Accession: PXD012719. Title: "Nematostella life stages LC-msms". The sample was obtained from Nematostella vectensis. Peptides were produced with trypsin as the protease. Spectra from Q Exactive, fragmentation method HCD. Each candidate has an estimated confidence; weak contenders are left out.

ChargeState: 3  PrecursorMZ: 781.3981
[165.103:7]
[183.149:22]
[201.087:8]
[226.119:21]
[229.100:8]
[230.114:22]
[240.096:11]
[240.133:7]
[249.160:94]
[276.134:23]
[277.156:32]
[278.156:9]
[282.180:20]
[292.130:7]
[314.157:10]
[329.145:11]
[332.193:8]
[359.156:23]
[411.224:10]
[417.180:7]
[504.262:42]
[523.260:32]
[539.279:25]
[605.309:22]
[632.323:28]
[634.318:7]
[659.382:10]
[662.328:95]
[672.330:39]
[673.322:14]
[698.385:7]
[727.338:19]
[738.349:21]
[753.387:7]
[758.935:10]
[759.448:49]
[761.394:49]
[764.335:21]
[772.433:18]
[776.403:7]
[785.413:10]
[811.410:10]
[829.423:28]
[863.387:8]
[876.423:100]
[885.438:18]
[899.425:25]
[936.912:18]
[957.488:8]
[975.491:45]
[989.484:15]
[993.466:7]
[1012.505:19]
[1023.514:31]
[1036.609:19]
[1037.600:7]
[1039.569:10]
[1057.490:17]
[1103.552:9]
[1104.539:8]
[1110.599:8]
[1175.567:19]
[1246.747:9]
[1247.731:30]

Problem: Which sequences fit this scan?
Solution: EKLQQAMPLAEQVDVGTPTMR
Conf.: confident

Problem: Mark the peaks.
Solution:
mz,ion
240.133,b(2)-H2O
282.180,int(PLA)
329.145,int(AEQ)
411.224,int(PLAE)
504.262,y(4)
539.279,int(PLAEQ)
605.309,y(5)
662.328,y(6)
698.385,b(6)
761.394,y(7)
811.410,b(7)-H2O
829.423,b(7)
876.423,y(8)
957.488,y(9)-H2O
975.491,y(9)
1039.569,b(9)
1103.552,y(10)
1110.599,b(10)

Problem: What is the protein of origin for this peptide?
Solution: Creatinase (NEMVEDRAFT_v1g166808, A7S5W0), residues 110 to 130.

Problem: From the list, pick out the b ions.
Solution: b6, b7, b9 and b10.

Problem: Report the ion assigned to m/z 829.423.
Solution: That's b(7) at m/z 829.423, in other words the first 7 residues (EKLQQAM), charge 1+.

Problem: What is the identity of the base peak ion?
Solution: The peak at m/z 876.423 is assigned to y(8), which represents the last 8 residues (DVGTPTMR), charge 1+.